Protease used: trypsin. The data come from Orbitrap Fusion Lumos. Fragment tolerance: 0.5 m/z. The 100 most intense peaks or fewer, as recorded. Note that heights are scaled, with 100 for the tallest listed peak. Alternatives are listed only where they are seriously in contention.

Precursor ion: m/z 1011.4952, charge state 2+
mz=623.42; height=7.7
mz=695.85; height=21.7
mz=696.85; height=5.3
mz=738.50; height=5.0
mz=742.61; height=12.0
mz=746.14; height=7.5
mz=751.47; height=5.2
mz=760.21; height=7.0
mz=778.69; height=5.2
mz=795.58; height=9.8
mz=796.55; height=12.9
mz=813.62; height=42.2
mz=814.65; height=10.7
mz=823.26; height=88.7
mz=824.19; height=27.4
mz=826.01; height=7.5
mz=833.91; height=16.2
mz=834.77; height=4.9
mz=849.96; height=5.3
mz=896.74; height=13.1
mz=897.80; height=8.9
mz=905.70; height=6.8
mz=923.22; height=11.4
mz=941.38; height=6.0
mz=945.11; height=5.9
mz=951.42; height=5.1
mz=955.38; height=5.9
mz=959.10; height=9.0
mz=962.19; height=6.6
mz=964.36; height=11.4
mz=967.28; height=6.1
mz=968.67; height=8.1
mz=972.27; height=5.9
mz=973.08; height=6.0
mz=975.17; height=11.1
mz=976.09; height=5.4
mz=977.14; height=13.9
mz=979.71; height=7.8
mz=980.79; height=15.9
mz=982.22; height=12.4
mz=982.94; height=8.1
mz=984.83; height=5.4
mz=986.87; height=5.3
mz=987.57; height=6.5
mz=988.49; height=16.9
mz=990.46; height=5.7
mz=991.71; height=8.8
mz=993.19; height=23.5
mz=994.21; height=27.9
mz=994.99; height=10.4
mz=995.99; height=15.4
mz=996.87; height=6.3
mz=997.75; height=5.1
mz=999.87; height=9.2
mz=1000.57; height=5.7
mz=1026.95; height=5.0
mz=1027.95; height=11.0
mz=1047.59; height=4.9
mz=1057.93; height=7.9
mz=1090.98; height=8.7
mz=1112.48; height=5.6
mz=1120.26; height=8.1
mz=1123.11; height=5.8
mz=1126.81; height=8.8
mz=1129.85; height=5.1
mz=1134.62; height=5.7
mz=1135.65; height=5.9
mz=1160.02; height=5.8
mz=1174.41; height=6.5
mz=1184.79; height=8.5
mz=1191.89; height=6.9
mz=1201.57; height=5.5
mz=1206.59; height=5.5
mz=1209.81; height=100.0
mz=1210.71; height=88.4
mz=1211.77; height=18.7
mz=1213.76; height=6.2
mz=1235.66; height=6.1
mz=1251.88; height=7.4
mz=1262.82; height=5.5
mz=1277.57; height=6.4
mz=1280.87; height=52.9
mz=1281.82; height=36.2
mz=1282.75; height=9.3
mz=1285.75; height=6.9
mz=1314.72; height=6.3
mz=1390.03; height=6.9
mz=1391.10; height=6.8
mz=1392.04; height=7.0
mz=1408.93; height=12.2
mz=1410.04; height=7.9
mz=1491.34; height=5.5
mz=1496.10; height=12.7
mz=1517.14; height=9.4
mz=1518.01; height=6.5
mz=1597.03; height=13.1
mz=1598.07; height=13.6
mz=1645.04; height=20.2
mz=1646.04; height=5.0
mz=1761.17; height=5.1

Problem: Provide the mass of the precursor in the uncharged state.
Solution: Multiplying (m/z − 1.00728) by 2 gives a neutral mass of 2020.976 Da.

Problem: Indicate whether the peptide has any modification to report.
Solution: None.

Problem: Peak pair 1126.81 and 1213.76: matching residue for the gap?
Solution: The difference is 86.95, which corresponds to serine (S), residue mass 87.03.

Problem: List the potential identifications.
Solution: GGVIVTSQAPSESADDFVSR
Conf.: very high

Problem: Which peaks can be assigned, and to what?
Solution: 623.42: y5 | 738.50: y6 | 742.61: b8 | 795.58: b9-18 | 796.55: b9-17 | 813.62: b9 | 814.65: b9 isotope | 896.74: y8 | 897.80: y8 isotope | 979.71: b11-18 | 980.79: b11-17 | 1126.81: b12 | 1191.89: y11-18 | 1209.81: y11 | 1210.71: y11 isotope | 1213.76: b13 | 1262.82: y12-18 | 1280.87: y12 | 1281.82: y12 isotope | 1408.93: y13 | 1410.04: y13 isotope | 1496.10: y14 | 1597.03: y15 | 1598.07: y15 isotope | 1645.04: b17-17 | 1646.04: b17-17 isotope | 1761.17: b18

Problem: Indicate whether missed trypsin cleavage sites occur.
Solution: Count: 0.